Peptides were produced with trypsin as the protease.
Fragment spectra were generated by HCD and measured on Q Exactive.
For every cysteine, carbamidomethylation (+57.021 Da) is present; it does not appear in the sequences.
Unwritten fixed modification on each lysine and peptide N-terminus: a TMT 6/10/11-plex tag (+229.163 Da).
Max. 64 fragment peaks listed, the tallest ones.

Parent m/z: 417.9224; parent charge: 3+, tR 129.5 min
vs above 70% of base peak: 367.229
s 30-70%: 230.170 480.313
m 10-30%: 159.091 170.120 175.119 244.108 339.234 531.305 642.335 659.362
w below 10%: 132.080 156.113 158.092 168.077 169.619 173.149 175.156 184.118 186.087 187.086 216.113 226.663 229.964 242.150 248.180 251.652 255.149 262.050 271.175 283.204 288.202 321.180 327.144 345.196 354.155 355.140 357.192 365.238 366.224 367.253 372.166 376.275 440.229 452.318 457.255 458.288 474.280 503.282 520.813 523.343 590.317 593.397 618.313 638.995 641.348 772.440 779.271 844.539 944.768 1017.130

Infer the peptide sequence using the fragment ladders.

From precursor m/z 417.9224 and charge 3+, the neutral mass comes to 1250.745 Da.

Take water plus a proton (19.018) as the start and read the y series from the C-terminus:
y1 175.119: +156.101 = R
y2 288.202: +113.083 = L/I
y3 474.280: +186.078 = W
y4 531.305: +57.025 = G
y5 659.362: +128.057 = Q
y6 772.440: +113.078 = L/I
Difference between MH+ and the last y ion: 479.31 = a gap consistent with H + L/I, after taking off the terminal +229.16

b series (read from the N-terminus; start 1.007, a proton):
b1 367.229: +366.222 = H with the terminal +229.16
b2 480.313: +113.084 = L/I
b3 593.397: +113.084 = L/I

Peptide: HLLQGWLR | calculated mass: 1250.745 Da. The steps do not tell L from I, so the letters chosen there are not shown by the ladders.

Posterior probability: 99%
Labelled peaks: [(158.092, "y1-NH3"), (159.091, "imm. W"), (175.119, "y1"), (184.118, "b1^2"), (186.087, "int. QG"), (216.113, "int. GW-CO"), (230.170, "intact tag"), (242.150, "int. LQ"), (244.108, "int. GW"), (271.175, "y2-NH3"), (288.202, "y2"), (339.234, "a1"), (357.192, "int. GWL"), (367.229, "b1"), (372.166, "int. QGW"), (452.318, "a2"), (457.255, "y3-NH3"), (474.280, "y3"), (480.313, "b2"), (531.305, "y4"), (593.397, "b3"), (642.335, "y5-NH3"), (659.362, "y5"), (772.440, "y6")]